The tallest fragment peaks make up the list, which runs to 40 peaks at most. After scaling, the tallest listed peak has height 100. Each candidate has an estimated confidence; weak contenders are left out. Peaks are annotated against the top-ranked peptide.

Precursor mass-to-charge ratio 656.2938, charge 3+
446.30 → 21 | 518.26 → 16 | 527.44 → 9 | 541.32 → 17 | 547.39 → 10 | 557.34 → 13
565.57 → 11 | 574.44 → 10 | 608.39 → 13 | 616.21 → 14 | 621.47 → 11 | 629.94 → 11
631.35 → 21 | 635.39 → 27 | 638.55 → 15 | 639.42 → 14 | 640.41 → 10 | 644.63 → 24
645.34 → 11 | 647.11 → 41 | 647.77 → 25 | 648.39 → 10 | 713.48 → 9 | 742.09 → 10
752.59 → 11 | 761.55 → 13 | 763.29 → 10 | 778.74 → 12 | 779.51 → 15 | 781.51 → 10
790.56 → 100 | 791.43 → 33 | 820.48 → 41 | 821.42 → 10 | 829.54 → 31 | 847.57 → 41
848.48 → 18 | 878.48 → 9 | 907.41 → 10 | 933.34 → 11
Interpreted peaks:
446.30  y4
616.21  y6 +GL
763.29  y7 +F
820.48  y8 +G
713.48  y13²⁺
742.09  y14²⁺ +G
790.56  y15²⁺ +P
847.57  y16²⁺ +N
574.44  b11²⁺
761.55  b15²⁺
541.32  y5-H2O
821.42  y8 M+1
Plausible peptides: {"SGENPGTM[Oxidation]HGYGFGLPSSR": "90%"}
PTMs: oxidation on M8
Formula: C83H123N25O29S
Monoisotopic mass: 1965.8639 Da
Bond coverage: 8 of 18
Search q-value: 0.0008
Source protein: Protein-serine/threonine kinase (CGI_10025674, K1RCK5)
Residues: 359-377
Species: Magallana gigas
Measured neutral mass: 1965.860 Da
Residues the ladder does not order: S1-E3, T7-Y11, G14-L15, P16-R19

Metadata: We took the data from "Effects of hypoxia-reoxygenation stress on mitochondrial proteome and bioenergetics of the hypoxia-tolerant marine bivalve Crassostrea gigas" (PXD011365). The sample is from Magallana gigas. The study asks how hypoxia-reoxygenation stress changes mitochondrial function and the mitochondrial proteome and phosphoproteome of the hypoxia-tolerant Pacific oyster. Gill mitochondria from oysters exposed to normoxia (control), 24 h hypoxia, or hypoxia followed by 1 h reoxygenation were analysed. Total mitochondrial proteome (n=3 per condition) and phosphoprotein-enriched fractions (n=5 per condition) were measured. Experimental condition: material: gill mitochondria; extract: phosphoprotein-enriched mitochondrial proteins. Peptides were produced with trypsin as the protease. Fragment masses are of low resolution, good to about 0.5 m/z.